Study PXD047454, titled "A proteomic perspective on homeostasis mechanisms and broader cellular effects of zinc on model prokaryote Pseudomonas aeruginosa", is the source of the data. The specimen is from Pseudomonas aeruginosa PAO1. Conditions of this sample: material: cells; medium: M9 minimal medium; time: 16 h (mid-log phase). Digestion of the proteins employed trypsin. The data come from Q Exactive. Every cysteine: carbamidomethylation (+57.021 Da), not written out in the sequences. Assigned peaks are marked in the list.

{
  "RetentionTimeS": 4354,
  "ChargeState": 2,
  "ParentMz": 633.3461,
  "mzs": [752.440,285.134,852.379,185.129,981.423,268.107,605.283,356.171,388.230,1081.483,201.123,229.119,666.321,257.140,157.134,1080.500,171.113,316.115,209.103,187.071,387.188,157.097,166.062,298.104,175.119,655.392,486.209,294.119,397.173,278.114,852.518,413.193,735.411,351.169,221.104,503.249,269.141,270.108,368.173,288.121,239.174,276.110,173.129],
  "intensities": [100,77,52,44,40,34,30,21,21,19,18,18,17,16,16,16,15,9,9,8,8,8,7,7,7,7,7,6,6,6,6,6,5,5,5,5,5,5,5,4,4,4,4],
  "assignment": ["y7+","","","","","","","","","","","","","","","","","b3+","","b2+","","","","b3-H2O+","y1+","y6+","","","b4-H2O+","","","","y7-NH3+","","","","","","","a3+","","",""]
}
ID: EGEVVPPANVVR (probable)
Elemental formula: C55H92N16O18
Calculated mass: 1264.6776 Da
Mass error: +0.1 ppm
Bonds covered: 5 of 11
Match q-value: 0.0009
Taxon: Pseudomonas aeruginosa
Precursor neutral mass: 1264.678 Da
Likely also present: LAVEGEYDAAAR/2 at m/z 632.81, with b2+ 185.13, y4+ 388.23, y6+ 666.32, y8+ 852.38, y9+ 981.42, y10+ 1080.50